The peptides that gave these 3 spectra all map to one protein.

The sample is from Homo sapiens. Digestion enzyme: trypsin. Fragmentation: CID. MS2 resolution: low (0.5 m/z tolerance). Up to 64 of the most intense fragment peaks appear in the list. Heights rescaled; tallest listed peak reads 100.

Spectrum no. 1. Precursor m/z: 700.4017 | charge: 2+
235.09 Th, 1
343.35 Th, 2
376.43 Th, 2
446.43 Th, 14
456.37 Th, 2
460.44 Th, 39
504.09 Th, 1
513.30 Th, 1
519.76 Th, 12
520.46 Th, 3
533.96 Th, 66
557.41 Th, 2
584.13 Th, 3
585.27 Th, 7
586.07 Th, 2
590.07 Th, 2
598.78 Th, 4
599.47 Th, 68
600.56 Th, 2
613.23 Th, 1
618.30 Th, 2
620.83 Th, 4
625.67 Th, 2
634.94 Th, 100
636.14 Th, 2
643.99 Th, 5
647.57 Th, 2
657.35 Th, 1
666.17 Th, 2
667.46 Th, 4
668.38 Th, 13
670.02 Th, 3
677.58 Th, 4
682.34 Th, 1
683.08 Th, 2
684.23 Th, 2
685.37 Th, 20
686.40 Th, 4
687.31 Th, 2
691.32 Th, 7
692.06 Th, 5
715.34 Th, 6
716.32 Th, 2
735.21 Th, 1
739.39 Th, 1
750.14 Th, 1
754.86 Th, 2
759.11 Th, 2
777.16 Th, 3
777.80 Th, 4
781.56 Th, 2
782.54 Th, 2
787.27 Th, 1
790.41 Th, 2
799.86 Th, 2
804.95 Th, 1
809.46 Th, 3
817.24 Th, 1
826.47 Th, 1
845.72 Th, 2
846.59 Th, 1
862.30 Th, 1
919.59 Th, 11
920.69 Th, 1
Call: [TMT6plex]-ILTQPHFMAL
Confidence: almost certain, 99%
Other contenders: none close
Fragment assignments: 460.44 is b6^2+, 533.96 is b7^2+, 557.41 is b3, 599.47 is b8^2+, 634.94 is b9^2+, 667.46 is b4-H2O, 668.38 is b4-NH3, 685.37 is b4, 686.40 is b4 M+1, 691.32 is p-H2O^2+, 715.34 is y6, 716.32 is y6 M+1, 919.59 is b6, 920.69 is b6 M+1

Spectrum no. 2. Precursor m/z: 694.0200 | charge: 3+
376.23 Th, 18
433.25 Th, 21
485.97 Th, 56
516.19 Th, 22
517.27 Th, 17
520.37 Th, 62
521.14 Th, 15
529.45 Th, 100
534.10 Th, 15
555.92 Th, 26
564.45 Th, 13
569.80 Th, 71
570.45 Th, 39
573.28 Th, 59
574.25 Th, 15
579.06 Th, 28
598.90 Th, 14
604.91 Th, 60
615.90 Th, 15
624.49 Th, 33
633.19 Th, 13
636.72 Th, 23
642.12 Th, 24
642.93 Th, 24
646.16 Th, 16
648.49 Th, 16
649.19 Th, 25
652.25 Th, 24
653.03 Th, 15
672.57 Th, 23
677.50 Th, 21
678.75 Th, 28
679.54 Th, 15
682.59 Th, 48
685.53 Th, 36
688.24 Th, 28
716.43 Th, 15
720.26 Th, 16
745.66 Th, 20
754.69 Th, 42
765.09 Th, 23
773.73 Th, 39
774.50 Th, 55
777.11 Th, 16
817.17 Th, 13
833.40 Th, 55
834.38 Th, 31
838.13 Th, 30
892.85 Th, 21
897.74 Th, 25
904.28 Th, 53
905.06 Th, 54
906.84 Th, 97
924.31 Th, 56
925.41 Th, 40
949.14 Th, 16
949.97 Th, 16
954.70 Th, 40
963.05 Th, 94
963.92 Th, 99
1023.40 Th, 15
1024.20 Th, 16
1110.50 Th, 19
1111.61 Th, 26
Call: [TMT6plex]-DLDFLHSVFQDQHLH
Confidence: almost certain, 99%
Other contenders: none close
Fragment assignments: 485.97 is b6^2+, 516.19 is y4-H2O, 529.45 is b7^2+, 534.10 is y4, 555.92 is y9^2+, 573.28 is b3, 574.25 is b3 M+1, 579.06 is b8^2+, 604.91 is b13^3+, 624.49 is y10^2+, 649.19 is y5, 652.25 is b9^2+, 688.24 is p-H2O^3+, 716.43 is b10^2+, 720.26 is b4, 754.69 is y12^2+, 773.73 is b11^2+, 833.40 is b5, 834.38 is b5 M+1, 838.13 is b12^2+, 906.84 is b13^2+, 924.31 is y7, 925.41 is y7 M+1, 963.05 is b14^2+, 1023.40 is y8, 1110.50 is y9

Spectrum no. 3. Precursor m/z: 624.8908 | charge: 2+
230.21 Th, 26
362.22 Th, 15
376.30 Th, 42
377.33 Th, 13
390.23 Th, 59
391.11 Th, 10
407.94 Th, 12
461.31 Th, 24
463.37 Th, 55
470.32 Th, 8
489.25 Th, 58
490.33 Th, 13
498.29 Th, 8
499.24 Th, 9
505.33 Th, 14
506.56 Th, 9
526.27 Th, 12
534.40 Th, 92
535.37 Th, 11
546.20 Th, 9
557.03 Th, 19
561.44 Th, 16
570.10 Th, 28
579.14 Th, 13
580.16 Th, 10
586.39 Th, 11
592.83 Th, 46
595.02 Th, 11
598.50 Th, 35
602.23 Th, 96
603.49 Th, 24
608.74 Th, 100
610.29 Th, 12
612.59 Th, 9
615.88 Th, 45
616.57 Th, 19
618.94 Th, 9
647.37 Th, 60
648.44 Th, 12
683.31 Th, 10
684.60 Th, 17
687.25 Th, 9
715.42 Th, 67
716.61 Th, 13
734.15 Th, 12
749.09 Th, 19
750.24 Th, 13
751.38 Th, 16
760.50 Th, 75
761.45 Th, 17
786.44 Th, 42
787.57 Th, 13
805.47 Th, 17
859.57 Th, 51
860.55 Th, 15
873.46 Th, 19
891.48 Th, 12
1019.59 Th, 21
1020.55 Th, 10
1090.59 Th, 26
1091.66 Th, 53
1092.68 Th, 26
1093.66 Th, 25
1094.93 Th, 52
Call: [TMT6plex]-C[Carbamidomethyl]VLLASK[TMT6plex]
Confidence: almost certain, 99%
Other contenders: none close
Fragment assignments: 362.22 is a1, 376.30 is y1, 377.33 is y1 M+1, 390.23 is b1, 391.11 is b1 M+1, 461.31 is a2, 463.37 is y2, 489.25 is b2, 490.33 is b2 M+1, 534.40 is y3, 535.37 is y3 M+1, 602.23 is b3, 615.88 is p-H2O^2+, 647.37 is y4, 648.44 is y4 M+1, 715.42 is b4, 716.61 is b4 M+1, 760.50 is y5, 761.45 is y5 M+1, 786.44 is b5, 787.57 is b5 M+1, 859.57 is y6, 860.55 is y6 M+1, 873.46 is b6

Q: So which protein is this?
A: Peripheral plasma membrane protein CASK (CASK, O14936).

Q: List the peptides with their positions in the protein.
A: CVLLASK (146-152), DLDFLHSVFQDQHLH (367-381), ILTQPHFMAL (431-440).

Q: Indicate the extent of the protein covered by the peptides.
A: Out of 926 residues, 32; that is 3%.